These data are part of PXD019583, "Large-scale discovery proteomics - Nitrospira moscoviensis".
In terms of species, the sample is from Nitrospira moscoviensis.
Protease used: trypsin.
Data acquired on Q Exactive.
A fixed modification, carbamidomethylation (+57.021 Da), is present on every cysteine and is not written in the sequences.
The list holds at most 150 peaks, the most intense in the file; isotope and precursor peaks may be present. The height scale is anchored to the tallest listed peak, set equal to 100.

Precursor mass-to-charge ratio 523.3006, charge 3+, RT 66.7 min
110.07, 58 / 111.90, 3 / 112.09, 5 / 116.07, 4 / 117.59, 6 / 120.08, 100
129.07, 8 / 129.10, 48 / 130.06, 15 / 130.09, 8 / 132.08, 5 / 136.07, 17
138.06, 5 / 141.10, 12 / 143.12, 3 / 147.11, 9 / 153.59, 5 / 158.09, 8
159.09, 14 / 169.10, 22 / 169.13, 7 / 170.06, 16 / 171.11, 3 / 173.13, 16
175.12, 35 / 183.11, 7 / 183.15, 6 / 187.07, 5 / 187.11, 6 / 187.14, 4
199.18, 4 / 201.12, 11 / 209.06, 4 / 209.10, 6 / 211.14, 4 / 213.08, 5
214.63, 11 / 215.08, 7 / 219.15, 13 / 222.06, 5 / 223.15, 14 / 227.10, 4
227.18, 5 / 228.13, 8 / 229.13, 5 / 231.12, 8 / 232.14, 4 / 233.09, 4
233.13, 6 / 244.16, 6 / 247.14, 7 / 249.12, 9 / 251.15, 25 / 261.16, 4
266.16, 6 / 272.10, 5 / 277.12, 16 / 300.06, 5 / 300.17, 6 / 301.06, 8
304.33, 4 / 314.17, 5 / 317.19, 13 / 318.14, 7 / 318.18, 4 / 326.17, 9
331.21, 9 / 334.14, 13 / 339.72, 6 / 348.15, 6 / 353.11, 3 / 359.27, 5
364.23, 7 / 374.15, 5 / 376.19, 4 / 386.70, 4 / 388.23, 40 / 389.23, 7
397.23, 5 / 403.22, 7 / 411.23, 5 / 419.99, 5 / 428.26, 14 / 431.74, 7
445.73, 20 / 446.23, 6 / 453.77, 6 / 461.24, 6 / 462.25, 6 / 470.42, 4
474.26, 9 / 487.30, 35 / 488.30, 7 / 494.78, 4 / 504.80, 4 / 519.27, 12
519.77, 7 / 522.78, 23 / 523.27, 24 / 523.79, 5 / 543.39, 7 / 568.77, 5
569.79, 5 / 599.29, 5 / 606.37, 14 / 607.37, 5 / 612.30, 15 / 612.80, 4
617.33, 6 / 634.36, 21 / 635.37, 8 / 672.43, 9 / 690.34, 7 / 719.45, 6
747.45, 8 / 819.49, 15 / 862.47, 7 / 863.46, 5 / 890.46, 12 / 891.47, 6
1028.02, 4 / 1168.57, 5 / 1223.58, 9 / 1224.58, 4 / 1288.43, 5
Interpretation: HLLKDVDLFVAAAR
Probability: 0.99
Mass error: -5.2 ppm
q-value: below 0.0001
From protein: 3-hydroxyacid dehydrogenase (NITMOv2_4821, A0A0K2GK06)
Precursor neutral mass: 1566.880 Da
Order not shown by the fragments: H1-L2, K4-V6
Peak assignments: imm(H) at 110.07; imm(R-NH3) at 112.09; imm(F) at 120.08; y1-NH3 at 158.09; y1 at 175.12; a2 at 223.15; y2-NH3 at 229.13; b2 at 251.15; y3-NH3 at 300.17; y3 at 317.19; int. FVA at 318.18; b3 at 364.23; int. DLF at 376.19; y4 at 388.23; b7++ at 411.23; y8++ at 431.74; y5 at 487.30; y5 M+1 at 488.30; y6-NH3 at 617.33; y6 at 634.36; y6 M+1 at 635.37; y7 at 747.45; y8 at 862.47
Apparently also in the isolation window: AGVFEAILVK, charge 2, m/z 523.81; its peaks: b2 at 129.07; y1 at 147.11; b3 at 228.13; y3 at 359.27; y5 at 543.39; y6 at 672.43; y7 at 819.49